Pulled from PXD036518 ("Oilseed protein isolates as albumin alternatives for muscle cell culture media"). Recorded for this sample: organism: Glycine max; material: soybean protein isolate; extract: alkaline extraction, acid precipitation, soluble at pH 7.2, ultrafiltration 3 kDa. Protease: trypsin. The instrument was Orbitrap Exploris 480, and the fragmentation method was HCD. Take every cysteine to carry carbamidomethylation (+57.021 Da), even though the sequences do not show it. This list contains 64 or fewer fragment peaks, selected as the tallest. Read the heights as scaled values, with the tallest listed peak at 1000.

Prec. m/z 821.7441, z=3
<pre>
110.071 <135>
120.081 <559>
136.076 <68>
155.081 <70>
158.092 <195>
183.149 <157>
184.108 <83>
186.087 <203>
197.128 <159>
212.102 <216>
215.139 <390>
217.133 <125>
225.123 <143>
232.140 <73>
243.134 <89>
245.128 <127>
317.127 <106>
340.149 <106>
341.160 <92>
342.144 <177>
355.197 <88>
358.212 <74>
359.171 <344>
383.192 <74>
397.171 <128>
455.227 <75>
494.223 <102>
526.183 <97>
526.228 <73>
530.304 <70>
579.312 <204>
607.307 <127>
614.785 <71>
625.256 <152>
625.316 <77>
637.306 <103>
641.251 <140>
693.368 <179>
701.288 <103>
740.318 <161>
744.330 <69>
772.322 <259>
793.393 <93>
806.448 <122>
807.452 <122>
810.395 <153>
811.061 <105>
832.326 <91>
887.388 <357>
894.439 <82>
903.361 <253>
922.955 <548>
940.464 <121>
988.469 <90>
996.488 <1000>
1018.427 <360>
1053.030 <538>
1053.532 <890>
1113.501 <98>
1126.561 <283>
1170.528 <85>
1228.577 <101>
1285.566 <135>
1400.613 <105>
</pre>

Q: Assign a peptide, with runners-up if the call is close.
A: NPFLFGSNRFETLFK[Formyl]NQYGR - 0.90

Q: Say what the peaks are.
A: y2 +GR at 232.140, y5 +NQY at 637.306, y6 +K[Formyl] at 793.393, y7 +F at 940.464, y14++ at 894.439, y15++ +G at 922.955, y16++ +F at 996.488, y17++ +L at 1053.030, y18++ +F at 1126.561, b2 +NP at 212.102, b3 +F at 359.171, y1-NH3 at 158.092, b3-H2O at 341.160, b3-NH3 at 342.144, b4-NH3 at 455.227, a2 at 184.108, internal-TL-H2O at 197.128, internal-TL at 215.139, internal-PF-CO at 217.133, internal-PF at 245.128, internal-PFL at 358.212, F immonium at 120.081, Y immonium at 136.076, y17++ M+1 at 1053.532

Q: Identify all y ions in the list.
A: y2, y5, y6, y7, y14, y15, y16, y17 and y18.